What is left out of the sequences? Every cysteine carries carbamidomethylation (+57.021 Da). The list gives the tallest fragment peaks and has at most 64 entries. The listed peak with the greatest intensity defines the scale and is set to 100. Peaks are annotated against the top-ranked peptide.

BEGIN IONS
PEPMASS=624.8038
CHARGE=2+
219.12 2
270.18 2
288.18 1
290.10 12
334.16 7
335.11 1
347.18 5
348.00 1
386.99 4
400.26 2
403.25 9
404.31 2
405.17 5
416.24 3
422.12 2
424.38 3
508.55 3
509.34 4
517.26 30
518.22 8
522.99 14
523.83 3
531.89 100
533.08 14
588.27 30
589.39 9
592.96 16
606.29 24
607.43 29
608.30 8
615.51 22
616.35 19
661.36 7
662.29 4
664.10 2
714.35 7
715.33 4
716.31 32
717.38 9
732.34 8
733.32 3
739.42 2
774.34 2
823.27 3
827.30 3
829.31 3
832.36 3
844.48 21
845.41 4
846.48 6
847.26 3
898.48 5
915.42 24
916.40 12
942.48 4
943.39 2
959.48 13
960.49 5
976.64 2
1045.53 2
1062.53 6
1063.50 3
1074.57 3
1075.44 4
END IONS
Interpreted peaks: {"290.10": "y2 +DR", "403.25": "y3 +I", "517.26": "y4 +N", "588.27": "y5 +A", "716.31": "y6 +Q", "844.48": "y7 +Q", "915.42": "y8 +A", "1062.53": "y9 +M[+15.9949]", "531.89": "y9²⁺", "334.16": "b3 +SVM[+15.9949]", "405.17": "b4 +A", "661.36": "b6 +QQ", "732.34": "b7 +A", "846.48": "b8 +N", "959.48": "b9 +I", "1074.57": "b10 +D", "827.30": "y7-NH3", "898.48": "y8-NH3", "522.99": "y9-H2O²⁺", "714.35": "b7-H2O", "829.31": "b8-NH3", "942.48": "b9-NH3", "404.31": "y3 13C", "518.22": "y4 13C", "589.39": "y5 13C", "662.29": "b6 13C", "717.38": "y6 13C", "733.32": "b7 13C", "845.41": "y7 13C", "916.40": "y8 13C", "943.39": "b9-NH3 13C", "960.49": "b9 13C", "1063.50": "y9 13C"}
First choice: SVM[+15.9949]AQQANIDR
How sure: near certain
PTMs: oxidation on M3
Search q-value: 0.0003

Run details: Taxon: Homo sapiens. The study asks how the paralogous pseudokinases NRBP1 and NRBP2 regulate LINE1 retrotransposition. Endogenous NRBP1/2 was immunoprecipitated from MCF-7 cells with an antibody recognising both proteins and compared with a normal rabbit IgG control, in three replicates, to define the interactome. Sample conditions: strain: MCF-7; material: cells; extract: immunoprecipitate, in-gel trypsin digest. Proteins were subjected to digestion with trypsin. Fragment m/z values are accurate only to about 0.5.